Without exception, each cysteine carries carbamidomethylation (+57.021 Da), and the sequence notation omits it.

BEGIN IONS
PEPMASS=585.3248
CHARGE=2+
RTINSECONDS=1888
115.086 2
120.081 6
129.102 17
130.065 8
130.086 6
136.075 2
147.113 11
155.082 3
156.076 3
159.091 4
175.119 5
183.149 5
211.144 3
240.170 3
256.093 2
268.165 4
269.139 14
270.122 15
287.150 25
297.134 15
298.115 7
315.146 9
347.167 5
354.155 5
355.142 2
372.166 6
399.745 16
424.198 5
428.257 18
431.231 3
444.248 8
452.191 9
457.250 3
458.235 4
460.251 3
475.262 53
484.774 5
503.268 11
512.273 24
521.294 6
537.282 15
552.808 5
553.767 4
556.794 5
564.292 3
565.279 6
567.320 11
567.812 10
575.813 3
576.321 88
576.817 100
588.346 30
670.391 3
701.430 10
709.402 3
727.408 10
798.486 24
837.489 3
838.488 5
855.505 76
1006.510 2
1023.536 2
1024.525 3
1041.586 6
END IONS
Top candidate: QWGPLIGRDK (99%)
PTMs: none
Chemical formula: C53H84N16O14
Theoretical neutral mass: 1168.6353 Da
Matched intensity: 79%
Backbone bonds with an ion: 7 of 9
Measured neutral mass: 1168.635 Da
Peak assignments:
prec-NH3++ 576.817
prec-H2O++ 576.321
y8+ 855.505
y4+ 475.262
y5+ 588.346
a2+ 287.150
y7+ 798.486
b9++ 512.273
y8++ 428.257
y1-H2O+ 129.102
y7++ 399.745
b2-H2O+ 297.134
b9-H2O++ 503.268
y1+ 147.113
y6+ 701.430
b4-NH3+ 452.191
b2+ 315.146
b2-NH3+ 298.115
b5-NH3+ 565.279
y9++ 521.294
b3+ 372.166
y1-NH3+ 130.086
y9+ 1041.586
int PL-CO 183.149
b3-H2O+ 354.155
immonium W 159.091
y4-NH3+ 458.235
int GPL 268.165
int GP 155.082
y4-H2O+ 457.250
y8-H2O+ 837.489
int PL 211.144
b5-H2O+ 564.292
b9+ 1023.536
b3-NH3+ 355.142
b9-NH3+ 1006.510

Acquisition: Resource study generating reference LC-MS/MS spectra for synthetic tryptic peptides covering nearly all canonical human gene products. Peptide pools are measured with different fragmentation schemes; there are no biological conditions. Recorded for this sample: run type: standard. Tandem mass spectra were obtained by HCD. These are synthetic peptides, not a digest.